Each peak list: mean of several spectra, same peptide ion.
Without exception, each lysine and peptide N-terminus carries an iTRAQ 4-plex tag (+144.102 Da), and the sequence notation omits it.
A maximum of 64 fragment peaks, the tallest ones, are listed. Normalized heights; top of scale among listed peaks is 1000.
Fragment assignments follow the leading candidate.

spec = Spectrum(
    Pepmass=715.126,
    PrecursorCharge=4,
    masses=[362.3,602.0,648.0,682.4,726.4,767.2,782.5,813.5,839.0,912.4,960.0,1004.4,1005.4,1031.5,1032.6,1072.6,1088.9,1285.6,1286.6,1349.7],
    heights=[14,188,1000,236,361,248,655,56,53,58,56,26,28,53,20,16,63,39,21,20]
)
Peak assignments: 648.0 = y9++; 782.5 = b13++; 726.4 = b18+++; 767.2 = y18+++; 682.4 = y4; 602.0 = b10++; 1088.9 = b18++; 912.4 = y6; 813.5 = b20+++; 839.0 = b14++; 1031.5 = b17++; 1004.4 = a8; 1349.7 = b11
Proposed peptide: LEGDRESTLGFVDLLRDDYVEK (prob. 90%)
Modified residues: only the fixed ones | Theoretical neutral mass: 2856.4749 Da | Residues the ladder does not order: L1-D4, R5-G10, V12-D13, L15-R16, Y19-V20, E21-K22

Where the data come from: Sampled organism(s): Arabidopsis thaliana. Fragment ions were generated by CID. Fragment masses are of low resolution, good to about 0.5 m/z.